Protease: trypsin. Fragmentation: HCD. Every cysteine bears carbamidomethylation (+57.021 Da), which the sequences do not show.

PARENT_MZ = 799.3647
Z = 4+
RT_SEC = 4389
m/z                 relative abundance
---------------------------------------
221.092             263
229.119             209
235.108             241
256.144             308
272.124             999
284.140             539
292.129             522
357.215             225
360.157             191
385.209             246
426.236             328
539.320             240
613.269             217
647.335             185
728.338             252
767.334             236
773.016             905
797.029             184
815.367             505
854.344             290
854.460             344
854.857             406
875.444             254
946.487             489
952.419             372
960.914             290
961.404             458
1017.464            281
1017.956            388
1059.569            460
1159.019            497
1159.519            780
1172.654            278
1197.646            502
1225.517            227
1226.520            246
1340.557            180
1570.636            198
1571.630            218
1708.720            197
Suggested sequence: GVDLMAYGAPWINVHTEDGSEHSFFGSDR
Posterior probability: 90%
Mods: none; Molecular formula: C141H200N38O46S; Error: +3.0 ppm; Matched intensity: 54%; Cleavages seen: 12 of 28; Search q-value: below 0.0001; Observed mass: 3193.430 Da
Peak identities:
  728.338 y6
  815.367 y7
  952.419 y8
  1225.517 y11
  613.269 y11^2
  1340.557 y12
  1570.636 y14
  854.344 y15^2
  960.914 y17^2
  1017.464 y18^2
  1159.019 y20^2
  773.016 y20^3
  272.124 b3
  385.209 b4
  360.157 y3-NH3
  357.215 a4
  292.129 internal AYG
  1159.519 y20^2 isotope
  1226.520 y11 isotope
  1571.630 y14 isotope